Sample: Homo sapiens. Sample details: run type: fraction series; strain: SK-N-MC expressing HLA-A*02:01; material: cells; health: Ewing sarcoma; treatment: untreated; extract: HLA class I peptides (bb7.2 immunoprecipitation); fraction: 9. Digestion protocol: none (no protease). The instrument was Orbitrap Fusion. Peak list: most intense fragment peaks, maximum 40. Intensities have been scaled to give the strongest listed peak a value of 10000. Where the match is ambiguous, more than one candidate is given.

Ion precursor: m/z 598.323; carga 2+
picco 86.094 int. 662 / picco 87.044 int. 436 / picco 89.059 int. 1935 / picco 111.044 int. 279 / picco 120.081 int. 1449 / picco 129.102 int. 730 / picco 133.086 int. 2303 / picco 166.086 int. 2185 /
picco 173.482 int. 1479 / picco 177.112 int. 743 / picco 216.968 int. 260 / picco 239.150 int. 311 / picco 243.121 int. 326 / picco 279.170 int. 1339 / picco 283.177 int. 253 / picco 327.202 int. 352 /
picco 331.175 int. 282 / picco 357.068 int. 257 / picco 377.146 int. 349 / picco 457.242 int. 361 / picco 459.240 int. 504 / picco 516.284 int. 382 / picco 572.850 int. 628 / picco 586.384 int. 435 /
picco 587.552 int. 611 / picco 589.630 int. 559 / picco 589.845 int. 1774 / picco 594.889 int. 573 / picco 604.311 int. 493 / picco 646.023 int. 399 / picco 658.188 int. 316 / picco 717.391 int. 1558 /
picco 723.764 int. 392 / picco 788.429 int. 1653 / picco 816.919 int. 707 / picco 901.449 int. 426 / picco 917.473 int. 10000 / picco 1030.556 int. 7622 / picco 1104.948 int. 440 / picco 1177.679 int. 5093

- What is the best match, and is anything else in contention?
  1) KVNDFLAEIF (secure)

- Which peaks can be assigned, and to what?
  y1 = 166.086, y2 = 279.170, b4 = 457.242, b5 = 604.311, b6 = 717.391, b7 = 788.429, b8 = 917.473, b8++ = 459.240, b9 = 1030.556, NDF internal = 377.146, F immonium = 120.081